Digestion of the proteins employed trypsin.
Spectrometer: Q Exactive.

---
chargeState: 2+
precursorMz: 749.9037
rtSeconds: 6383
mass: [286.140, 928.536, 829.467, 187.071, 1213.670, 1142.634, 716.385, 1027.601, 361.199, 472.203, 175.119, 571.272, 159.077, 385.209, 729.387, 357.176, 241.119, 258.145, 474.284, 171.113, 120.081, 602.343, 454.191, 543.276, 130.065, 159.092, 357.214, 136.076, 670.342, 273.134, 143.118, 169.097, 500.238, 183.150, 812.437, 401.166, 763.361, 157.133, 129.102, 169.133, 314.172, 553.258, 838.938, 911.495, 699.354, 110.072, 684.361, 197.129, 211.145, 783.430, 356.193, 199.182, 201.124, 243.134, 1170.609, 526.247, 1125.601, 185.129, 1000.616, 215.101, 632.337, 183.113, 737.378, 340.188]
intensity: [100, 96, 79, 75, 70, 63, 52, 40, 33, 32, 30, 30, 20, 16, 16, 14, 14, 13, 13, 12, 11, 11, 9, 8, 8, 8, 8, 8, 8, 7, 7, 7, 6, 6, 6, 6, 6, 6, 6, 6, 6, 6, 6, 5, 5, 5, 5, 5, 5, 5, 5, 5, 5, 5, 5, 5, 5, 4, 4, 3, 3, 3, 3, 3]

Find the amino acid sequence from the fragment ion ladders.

Neutral mass 1497.793 Da (precursor m/z 749.9037, 2+).

In the y series, reading runs from the C-terminus and begins at water plus a proton (19.018):
y1 175.119: +156.101 = R
y2 361.199: +186.080 = W
y3 474.284: +113.085 = L/I
y4 602.343: +128.059 = Q
y5 716.385: +114.042 = N
y6 829.467: +113.082 = L/I
y7 928.536: +99.069 = V
y8 1027.601: +99.065 = V
y9 1142.634: +115.033 = D
y10 1213.670: +71.036 = A
Interval from the last y ion to the full peptide (MH+): 285.13 = a gap consistent with E + R, or V + W

b series read N-terminus first; origin at a proton (1.007):
b(n) 187.071: +186.064 = a gap consistent with W, or A + D, or E + G
b(n) 286.140: +99.069 = V
b(n) 357.176: +71.036 = A
b(n) 472.203: +115.027 = D
b(n) 571.272: +99.069 = V
b(n) 670.342: +99.070 = V
b(n) 783.430: +113.088 = L/I

The steps fix [186.064]VADVVLNQLWR, where a mass stands for residues that they leave open. Mass does not tell L from I, so L stands for either.

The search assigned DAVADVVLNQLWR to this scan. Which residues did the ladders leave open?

186.064: DA, 186.064 by calculation
Its calculated mass is 1497.794 Da, and the precursor gives 1497.793.

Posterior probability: 99%
What each peak is: 143.118 is int. AV-CO; 159.077 is a(2); 159.092 is imm W; 171.113 is int. AV; 175.119 is y(1); 187.071 is b(2); 215.101 is int. DV; 258.145 is a(3); 286.140 is b(3); 314.172 is int. DVV; 356.193 is int. LNQ; 357.176 is b(4); 361.199 is y(2); 385.209 is int. VADV; 454.191 is b(5)-H2O; 472.203 is b(5); 474.284 is y(3); 543.276 is a(6); 553.258 is b(6)-H2O; 571.272 is b(6); 602.343 is y(4); 670.342 is b(7); 699.354 is y(5)-NH3; 716.385 is y(5); 783.430 is b(8); 812.437 is y(6)-NH3; 829.467 is y(6); 928.536 is y(7); 1027.601 is y(8); 1125.601 is y(9)-NH3; 1142.634 is y(9); 1213.670 is y(10)